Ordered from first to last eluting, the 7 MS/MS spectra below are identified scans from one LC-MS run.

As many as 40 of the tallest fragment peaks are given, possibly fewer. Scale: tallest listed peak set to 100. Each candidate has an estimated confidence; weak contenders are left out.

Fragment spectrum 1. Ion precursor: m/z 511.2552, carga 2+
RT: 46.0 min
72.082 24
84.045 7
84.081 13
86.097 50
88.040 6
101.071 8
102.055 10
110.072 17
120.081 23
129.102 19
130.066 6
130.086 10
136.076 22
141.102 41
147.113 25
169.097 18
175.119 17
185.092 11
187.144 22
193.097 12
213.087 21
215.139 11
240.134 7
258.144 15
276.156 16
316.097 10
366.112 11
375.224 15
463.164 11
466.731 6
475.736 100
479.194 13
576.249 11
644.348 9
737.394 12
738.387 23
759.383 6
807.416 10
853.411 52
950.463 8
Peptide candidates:
#1 APDCFIVEK, fairly confident
Protein's organism: Paracoccus denitrificans
Fragment matches:
  147.113 y1
  276.156 y2
  375.224 y3
  738.387 y6
  853.411 y7
  950.463 y8
  475.736 y8^2
  169.097 b2
  129.102 y1-H2O
  130.086 y1-NH3
  258.144 y2-H2O
  466.731 y8-H2O^2
  141.102 a2
  185.092 int PD-CO
  213.087 int PD
  316.097 int PDC
  366.112 int DCF
  463.164 int PDCF
  479.194 int DCFI
  576.249 int PDCFI
  72.082 imm(V)
  84.045 imm(E-H2O)
  84.081 imm(K-NH3)
  86.097 imm(L/I)
  88.040 imm(D)
  102.055 imm(E)
  120.081 imm(F)

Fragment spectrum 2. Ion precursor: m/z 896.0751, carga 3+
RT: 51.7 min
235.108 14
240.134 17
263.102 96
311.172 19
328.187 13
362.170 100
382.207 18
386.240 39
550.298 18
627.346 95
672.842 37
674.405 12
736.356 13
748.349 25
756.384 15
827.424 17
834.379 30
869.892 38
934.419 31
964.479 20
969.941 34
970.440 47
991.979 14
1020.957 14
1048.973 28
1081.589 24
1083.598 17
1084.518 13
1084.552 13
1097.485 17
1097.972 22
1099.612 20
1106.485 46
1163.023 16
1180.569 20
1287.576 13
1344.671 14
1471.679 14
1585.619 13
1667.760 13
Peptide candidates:
#1 FDVIDGTAEAGDSDITDHAEPGSPAAK, confident
Elemental formula: C113H172N30O46; Protein's organism: Paracoccus denitrificans
Fragment matches:
  386.240 y4
  627.346 y7
  756.384 y8
  827.424 y9
  964.479 y10
  1180.569 y12
  1667.760 y17
  834.379 y17^2
  869.892 y18^2
  934.419 y19^2
  969.941 y20^2
  1048.973 y22^2
  1106.485 y23^2
  1163.023 y24^2
  263.102 b2
  362.170 b3
  748.349 b7
  1097.485 y23-H2O^2
  1097.972 y23-NH3^2
  235.108 a2
  240.134 int PAA
  328.187 int DVI
  970.440 y20^2 isotope

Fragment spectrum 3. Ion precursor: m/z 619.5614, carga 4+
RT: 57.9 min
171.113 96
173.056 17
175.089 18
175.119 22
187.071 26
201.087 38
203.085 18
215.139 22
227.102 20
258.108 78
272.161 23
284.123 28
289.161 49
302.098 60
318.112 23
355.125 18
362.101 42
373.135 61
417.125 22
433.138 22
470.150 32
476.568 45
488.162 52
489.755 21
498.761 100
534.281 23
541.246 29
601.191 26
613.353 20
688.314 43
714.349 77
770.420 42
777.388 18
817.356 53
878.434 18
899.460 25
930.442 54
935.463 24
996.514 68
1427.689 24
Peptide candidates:
#1 GLTPTHPATATPGETLLEFHDNR, fairly confident
Elemental formula: C108H167N31O36; Protein's organism: Paracoccus denitrificans
Fragment matches:
  175.119 y1
  289.161 y2
  541.246 y4
  688.314 y5
  817.356 y6
  930.442 y7
  1427.689 y12
  714.349 y12^2
  476.568 y12^3
  171.113 b2
  272.161 b3
  284.123 int PGE

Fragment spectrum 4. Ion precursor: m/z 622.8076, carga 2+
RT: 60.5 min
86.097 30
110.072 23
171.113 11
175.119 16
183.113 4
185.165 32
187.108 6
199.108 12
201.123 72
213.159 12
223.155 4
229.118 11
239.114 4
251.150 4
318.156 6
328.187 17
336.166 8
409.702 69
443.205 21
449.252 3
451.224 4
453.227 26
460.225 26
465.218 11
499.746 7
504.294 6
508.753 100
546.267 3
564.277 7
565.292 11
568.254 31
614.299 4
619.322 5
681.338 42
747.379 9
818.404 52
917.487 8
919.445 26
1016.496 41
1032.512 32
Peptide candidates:
#1 DLPTHIDFMR, confident
Elemental formula: C55H85N15O16S; Protein's organism: Paracoccus denitrificans
Fragment matches:
  175.119 y1
  453.227 y3
  568.254 y4
  681.338 y5
  818.404 y6
  409.702 y6^2
  919.445 y7
  460.225 y7^2
  1016.496 y8
  508.753 y8^2
  565.292 y9^2
  229.118 b2
  564.277 b5
  451.224 y7-H2O^2
  499.746 y8-H2O^2
  546.267 b5-H2O
  201.123 a2
  614.299 precursor-NH3^2
  171.113 int PT-CO
  199.108 int PT
  223.155 int HI-CO
  239.114 int TH
  251.150 int HI
  318.156 int PTH-H2O
  336.166 int PTH
  449.252 int LPTH
  86.097 imm(L/I)
  110.072 imm(H)

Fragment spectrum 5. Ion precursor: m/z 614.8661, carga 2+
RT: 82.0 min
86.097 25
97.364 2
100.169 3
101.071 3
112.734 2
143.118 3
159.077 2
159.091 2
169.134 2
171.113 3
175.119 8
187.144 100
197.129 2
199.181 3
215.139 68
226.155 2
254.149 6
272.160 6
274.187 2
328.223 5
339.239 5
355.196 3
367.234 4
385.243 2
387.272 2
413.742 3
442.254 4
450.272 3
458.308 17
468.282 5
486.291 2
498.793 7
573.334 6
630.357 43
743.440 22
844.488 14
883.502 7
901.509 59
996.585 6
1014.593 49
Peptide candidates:
#1 TLLGTIGDAIVR, confident
Elemental formula: C54H97N15O17; Protein's organism: Paracoccus denitrificans
Fragment matches:
  175.119 y1
  274.187 y2
  387.272 y3
  458.308 y4
  573.334 y5
  630.357 y6
  743.440 y7
  844.488 y8
  901.509 y9
  1014.593 y10
  215.139 b2
  328.223 b3
  385.243 b4
  486.291 b5
  413.742 y8-H2O^2
  883.502 y9-H2O
  442.254 y9-H2O^2
  996.585 y10-H2O
  498.793 y10-H2O^2
  197.129 b2-H2O
  367.234 b4-H2O
  468.282 b5-H2O
  187.144 a2
  143.118 int LG-CO
  159.077 int GT
  171.113 int LG
  254.149 int LGT-H2O
  272.160 int LGT
  86.097 imm(L/I)

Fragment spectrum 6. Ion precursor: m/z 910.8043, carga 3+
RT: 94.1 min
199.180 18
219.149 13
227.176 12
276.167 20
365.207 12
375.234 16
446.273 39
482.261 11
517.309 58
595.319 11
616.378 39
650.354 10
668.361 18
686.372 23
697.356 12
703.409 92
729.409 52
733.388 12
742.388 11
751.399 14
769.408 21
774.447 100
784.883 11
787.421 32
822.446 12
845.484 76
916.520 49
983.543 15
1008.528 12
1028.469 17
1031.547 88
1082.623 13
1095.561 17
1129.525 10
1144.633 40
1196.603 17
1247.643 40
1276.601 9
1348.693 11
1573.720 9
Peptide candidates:
#1 LLDGSTVTPVVADNTCIDAAASVAAVTR, fairly confident
Protein's organism: Paracoccus denitrificans
Fragment matches:
  276.167 y2
  375.234 y3
  446.273 y4
  517.309 y5
  616.378 y6
  703.409 y7
  774.447 y8
  845.484 y9
  916.520 y10
  1031.547 y11
  1144.633 y12
  1247.643 y13
  1348.693 y14
  227.176 b2
  686.372 b7
  787.421 b8
  983.543 b10
  668.361 b7-H2O
  769.408 b8-H2O
  199.180 a2
  482.261 int PVVAD

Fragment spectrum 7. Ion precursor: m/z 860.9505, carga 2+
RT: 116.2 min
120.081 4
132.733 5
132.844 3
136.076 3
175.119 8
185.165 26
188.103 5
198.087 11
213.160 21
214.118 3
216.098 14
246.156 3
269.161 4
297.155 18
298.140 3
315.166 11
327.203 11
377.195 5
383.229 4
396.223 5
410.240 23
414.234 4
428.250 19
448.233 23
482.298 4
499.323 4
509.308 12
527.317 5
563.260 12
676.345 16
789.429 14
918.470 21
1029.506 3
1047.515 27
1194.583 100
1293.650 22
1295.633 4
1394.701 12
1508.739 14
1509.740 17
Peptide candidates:
#1 IVNTVFEEIIDAMAR, confident
Elemental formula: C76H125N19O24S; Protein's organism: Paracoccus denitrificans
Fragment matches:
  175.119 y1
  246.156 y2
  377.195 y3
  448.233 y4
  563.260 y5
  676.345 y6
  789.429 y7
  918.470 y8
  1047.515 y9
  1194.583 y10
  1293.650 y11
  1394.701 y12
  1508.739 y13
  213.160 b2
  327.203 b3
  428.250 b4
  527.317 b5
  1029.506 y9-H2O
  410.240 b4-H2O
  509.308 b5-H2O
  185.165 a2
  499.323 a5
  188.103 int NT-CO
  198.087 int NT-H2O
  214.118 int VN
  216.098 int NT
  297.155 int VNT-H2O
  315.166 int VNT
  414.234 int VNTV
  120.081 imm(F)
  1509.740 y13 isotope

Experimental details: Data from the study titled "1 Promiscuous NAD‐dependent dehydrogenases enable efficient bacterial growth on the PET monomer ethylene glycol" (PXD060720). Source organism: Paracoccus denitrificans SD1. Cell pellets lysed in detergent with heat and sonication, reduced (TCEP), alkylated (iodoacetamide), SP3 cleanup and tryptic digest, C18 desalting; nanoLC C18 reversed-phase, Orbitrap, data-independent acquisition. The sample: material: cells. The protein sample was treated with trypsin for digestion. Instrument: Orbitrap Exploris 480 (fragmentation by HCD).